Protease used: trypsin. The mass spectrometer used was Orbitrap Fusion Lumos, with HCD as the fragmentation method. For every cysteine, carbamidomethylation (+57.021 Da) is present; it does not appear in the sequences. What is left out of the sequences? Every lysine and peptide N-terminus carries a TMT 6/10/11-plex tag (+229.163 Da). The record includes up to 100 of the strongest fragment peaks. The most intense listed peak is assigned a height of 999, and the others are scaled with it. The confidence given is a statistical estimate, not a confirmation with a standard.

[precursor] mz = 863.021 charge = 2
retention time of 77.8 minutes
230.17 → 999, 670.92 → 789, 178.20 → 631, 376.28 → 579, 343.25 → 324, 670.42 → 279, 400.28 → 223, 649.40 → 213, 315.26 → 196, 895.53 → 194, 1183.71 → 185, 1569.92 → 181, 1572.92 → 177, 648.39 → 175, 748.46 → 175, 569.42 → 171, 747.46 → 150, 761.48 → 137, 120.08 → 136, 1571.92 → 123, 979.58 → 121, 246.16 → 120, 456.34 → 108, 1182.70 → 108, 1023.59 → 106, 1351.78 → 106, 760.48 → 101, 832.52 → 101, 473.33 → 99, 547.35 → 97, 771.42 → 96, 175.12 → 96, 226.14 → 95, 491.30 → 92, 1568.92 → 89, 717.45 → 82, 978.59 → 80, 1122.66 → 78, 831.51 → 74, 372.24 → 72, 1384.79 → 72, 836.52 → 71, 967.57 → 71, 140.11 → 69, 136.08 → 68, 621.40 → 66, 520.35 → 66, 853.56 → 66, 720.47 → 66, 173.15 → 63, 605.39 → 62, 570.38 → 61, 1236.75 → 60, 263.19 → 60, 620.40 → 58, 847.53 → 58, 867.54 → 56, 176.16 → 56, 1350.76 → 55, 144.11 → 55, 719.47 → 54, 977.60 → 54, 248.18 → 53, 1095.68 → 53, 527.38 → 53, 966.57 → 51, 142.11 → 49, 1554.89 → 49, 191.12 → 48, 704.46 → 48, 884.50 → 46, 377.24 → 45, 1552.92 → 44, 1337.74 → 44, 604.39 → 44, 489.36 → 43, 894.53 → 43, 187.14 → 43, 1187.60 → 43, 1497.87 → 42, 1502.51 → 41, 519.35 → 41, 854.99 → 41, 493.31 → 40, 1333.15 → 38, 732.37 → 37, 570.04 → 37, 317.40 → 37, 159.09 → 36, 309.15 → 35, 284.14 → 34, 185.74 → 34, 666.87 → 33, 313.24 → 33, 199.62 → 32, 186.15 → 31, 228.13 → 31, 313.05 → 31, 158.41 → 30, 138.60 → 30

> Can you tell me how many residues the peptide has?
Residues: 12.

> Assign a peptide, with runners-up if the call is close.
LGFTVFAGVLDK
Probability correct: 99%

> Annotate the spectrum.
120.08,immonium F
228.13,int AGV
230.17,intact tag
315.26,a1+
343.25,b1+
376.28,y1+
400.28,b2+
491.30,y2+
519.35,a3+
547.35,b3+
604.39,y3+
620.40,a4+
648.39,b4+
719.47,a5+
747.46,b5+
760.48,y5+
831.51,y6+
894.53,b6+
978.59,y7+

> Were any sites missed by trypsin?
No, none.